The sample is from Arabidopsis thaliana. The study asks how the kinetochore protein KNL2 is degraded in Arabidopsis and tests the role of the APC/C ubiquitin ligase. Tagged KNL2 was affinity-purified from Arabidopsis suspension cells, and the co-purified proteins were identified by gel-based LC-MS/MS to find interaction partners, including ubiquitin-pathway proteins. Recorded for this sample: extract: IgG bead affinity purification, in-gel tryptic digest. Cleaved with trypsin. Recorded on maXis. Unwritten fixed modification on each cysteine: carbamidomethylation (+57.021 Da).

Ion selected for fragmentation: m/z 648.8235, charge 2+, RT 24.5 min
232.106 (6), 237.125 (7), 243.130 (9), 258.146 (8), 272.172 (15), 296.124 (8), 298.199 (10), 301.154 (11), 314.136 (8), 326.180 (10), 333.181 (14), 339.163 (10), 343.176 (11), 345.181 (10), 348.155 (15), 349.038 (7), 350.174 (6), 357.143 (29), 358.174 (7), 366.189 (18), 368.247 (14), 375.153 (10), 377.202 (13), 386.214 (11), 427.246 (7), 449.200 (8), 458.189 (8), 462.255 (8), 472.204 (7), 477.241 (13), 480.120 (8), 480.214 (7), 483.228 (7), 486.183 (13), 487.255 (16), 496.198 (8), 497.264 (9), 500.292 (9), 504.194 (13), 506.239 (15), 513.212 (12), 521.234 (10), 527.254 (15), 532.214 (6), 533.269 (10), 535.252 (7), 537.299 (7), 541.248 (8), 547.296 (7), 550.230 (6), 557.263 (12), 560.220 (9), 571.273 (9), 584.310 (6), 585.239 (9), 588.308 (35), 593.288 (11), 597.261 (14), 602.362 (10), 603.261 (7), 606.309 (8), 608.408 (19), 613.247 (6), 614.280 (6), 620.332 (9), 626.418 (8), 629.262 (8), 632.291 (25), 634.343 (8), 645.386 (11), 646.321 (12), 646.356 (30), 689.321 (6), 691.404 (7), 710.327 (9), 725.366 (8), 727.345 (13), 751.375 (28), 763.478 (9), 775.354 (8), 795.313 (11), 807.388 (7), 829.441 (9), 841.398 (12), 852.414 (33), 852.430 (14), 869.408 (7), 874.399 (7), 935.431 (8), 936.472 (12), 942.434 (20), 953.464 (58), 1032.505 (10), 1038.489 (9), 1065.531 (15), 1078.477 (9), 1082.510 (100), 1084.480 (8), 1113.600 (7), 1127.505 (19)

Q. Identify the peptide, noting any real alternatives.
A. {"TIETTYTTNPR": "high"}

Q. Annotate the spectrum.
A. y2 at 272.172, y3 at 386.214, y8++ at 477.241, y4 at 487.255, y5-NH3 at 571.273, y5 at 588.308, y6 at 751.375, y7 at 852.414, y8 at 953.464, y9 at 1082.510

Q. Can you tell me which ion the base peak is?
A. What appears at m/z 1082.510 is y9, namely the last 9 residues (ETTYTTNPR), charge 1+.

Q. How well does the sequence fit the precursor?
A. The theoretical value, m/z 648.8251, yields a relative error of -2.5 ppm.

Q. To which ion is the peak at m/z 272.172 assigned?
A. You are looking at y2 at m/z 272.172, which corresponds to the last 2 residues (PR), charge 1+.